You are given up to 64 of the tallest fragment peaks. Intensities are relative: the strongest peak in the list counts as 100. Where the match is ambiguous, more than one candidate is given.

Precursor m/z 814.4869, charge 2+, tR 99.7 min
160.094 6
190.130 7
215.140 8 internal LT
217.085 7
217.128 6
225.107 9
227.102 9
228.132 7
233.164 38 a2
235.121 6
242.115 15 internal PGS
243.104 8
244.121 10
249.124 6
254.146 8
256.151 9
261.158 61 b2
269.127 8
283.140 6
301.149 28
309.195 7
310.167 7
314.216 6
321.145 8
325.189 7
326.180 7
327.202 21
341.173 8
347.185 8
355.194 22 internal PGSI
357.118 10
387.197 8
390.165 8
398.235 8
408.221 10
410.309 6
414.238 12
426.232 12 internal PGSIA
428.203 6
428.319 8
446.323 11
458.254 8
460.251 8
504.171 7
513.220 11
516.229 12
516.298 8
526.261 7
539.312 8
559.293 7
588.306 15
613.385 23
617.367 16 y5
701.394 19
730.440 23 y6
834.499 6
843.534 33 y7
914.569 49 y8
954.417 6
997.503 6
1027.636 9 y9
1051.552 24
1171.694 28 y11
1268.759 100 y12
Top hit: IFVPGSIALLTVLER - 0.99
Modifications: none
Molecular formula: C77H130N18O20
Calculated monoisotopic mass: 1626.9709 Da
Error: -7.1 ppm
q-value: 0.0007
Protein: Estradiol 17-beta-dehydrogenase 11 (Hsd17b11, Q6AYS8)
Protein positions: 257-271
Taxon: Rattus norvegicus
Cleavage: one end was not made by the enzyme

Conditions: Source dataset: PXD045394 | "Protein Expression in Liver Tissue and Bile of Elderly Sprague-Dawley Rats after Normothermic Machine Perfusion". The biological material was derived from Rattus norvegicus. Conditions of this sample: strain: Sprague-Dawley; material: liver tissue. Digestion protease: trypsin. Tandem mass spectra were obtained on impact II.